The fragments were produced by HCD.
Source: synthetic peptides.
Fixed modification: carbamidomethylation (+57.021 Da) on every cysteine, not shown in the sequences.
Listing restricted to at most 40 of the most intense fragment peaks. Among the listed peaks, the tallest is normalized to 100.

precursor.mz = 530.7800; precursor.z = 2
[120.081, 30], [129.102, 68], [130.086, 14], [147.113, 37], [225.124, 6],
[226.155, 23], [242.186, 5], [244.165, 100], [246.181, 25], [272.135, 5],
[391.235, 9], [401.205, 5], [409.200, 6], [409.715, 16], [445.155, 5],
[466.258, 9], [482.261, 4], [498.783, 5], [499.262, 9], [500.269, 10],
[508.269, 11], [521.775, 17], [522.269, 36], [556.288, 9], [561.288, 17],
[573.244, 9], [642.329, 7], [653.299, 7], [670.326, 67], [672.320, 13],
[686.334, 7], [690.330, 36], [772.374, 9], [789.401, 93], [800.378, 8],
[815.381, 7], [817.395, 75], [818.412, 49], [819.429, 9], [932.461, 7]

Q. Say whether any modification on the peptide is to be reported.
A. No reportable modification.

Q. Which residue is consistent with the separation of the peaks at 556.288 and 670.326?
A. The peaks are 114.038 apart, matching asparagine (N) with residue mass 114.043.

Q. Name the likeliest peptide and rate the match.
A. RDLNGNFPK (99%)

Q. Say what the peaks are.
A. 120.081 (immonium F), 129.102 (y1-H2O+), 130.086 (y1-NH3+), 147.113 (y1+), 226.155 (y2-H2O+), 244.165 (y2+), 272.135 (b2+), 391.235 (y3+), 409.200 (b7++), 499.262 (b4+), 521.775 (p-H2O++), 522.269 (p-NH3++), 556.288 (b5+), 642.329 (a6+), 653.299 (b6-NH3+), 670.326 (b6+), 789.401 (a7+), 817.395 (b7+)

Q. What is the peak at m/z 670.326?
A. The peak at m/z 670.326 is assigned to b6+, which represents the first 6 residues (RDLNGN), charge 1+.

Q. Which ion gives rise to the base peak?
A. At m/z 244.165: y2+, corresponding to the last 2 residues (PK), charge 1+.

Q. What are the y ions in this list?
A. y1, y2 and y3.